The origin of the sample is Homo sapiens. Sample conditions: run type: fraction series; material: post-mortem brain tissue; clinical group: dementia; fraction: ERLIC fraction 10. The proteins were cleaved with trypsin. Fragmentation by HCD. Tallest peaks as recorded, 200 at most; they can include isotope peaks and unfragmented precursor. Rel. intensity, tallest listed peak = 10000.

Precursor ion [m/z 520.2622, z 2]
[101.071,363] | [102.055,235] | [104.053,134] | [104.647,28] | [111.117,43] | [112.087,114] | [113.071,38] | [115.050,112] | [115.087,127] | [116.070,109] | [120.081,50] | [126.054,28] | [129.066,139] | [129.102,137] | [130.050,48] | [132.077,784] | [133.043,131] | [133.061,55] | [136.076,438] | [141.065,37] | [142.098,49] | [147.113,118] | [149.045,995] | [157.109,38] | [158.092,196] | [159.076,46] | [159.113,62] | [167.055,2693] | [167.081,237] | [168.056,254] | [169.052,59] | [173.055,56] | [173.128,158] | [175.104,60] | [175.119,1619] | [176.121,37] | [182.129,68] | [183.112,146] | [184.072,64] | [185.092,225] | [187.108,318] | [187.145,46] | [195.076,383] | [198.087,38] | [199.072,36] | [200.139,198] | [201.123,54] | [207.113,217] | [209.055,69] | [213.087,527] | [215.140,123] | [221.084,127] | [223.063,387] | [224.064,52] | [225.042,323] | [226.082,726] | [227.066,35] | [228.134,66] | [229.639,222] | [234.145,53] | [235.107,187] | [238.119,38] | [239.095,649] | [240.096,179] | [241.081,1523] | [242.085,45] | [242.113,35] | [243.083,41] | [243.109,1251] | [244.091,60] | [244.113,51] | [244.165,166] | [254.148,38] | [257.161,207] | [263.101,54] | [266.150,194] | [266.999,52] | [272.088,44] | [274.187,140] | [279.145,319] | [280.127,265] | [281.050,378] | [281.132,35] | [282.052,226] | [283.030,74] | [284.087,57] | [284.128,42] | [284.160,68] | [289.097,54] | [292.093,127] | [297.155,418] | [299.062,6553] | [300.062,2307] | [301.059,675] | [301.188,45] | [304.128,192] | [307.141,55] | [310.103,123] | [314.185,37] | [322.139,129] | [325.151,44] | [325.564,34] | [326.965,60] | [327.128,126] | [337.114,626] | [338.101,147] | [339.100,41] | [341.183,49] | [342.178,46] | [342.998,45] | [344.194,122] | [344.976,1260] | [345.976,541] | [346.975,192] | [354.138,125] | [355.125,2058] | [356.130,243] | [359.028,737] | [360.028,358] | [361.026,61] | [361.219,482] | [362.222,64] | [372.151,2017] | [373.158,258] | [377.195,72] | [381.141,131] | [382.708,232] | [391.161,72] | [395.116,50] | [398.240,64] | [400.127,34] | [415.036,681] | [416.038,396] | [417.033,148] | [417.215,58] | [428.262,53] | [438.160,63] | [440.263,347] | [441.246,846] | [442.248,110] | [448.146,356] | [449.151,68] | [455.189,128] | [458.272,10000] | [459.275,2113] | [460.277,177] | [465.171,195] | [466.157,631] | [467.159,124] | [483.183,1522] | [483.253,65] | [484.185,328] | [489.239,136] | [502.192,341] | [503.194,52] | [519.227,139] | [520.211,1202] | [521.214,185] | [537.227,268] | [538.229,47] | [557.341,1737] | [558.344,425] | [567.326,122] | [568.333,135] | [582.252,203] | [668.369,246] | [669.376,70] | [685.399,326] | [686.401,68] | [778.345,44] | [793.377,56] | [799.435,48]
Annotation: 175.119: y1 +R | 274.187: y2 +V | 361.219: y3 +S | 458.272: y4 +P | 229.639: y4^2+ | 557.341: y5 +V | 685.399: y6 +Q | 799.435: y7 +N | 241.081: b2 +(pyro)-QE | 355.125: b3 +N | 483.183: b4 +Q | 582.252: b5 +V | 157.109: y1-H2O | 158.092: y1-NH3 | 257.161: y2-NH3 | 344.194: y3-NH3 | 440.263: y4-H2O | 441.246: y4-NH3 | 668.369: y6-NH3 | 337.114: b3-H2O | 338.101: b3-NH3 | 465.171: b4-H2O | 466.157: b4-NH3 | 213.087: a2 | 327.128: a3 | 455.189: a4 | 159.113: internal-SV-CO | 167.081: internal-PS-H2O | 185.092: internal-PS | 187.108: internal-SV | 200.139: internal-QV-CO | 226.082: internal-EN-H2O | 228.134: internal-QV | 243.109: internal-NQ | 244.091: internal-EN | 266.150: internal-VPS-H2O | 284.160: internal-VPS | 342.178: internal-NQV | 354.138: internal-ENQ-H2O | 372.151: internal-ENQ | 101.071: Imm-Q | 102.055: Imm-E | 112.087: Imm-R-NH3 | 176.121: y1 isotope | 242.085: b2 isotope | 244.113: internal-NQ isotope | 356.130: b3 isotope | 362.222: y3 isotope | 373.158: internal-ENQ isotope | 442.248: y4-NH3 isotope | 459.275: y4 isotope | 460.277: y4 2nd isotope | 467.159: b4-NH3 isotope | 484.185: b4 isotope | 558.344: y5 isotope | 669.376: y6-NH3 isotope | 686.401: y6 isotope
Suggested sequence: (pyro)-QENQVPSVR, probability 0.99
Modified residues: cyclisation to pyroglutamate on the N-terminus | Formula: C43H70N14O16 | Theoretical neutral mass: 1038.5094 Da | Intensity explained: 52% | Protein match: Phosphorylase b kinase regulatory subunit alpha, skeletal muscle isoform (PHKA1, P46020) | Residues: 740-748 | Measured neutral mass: 1038.510 Da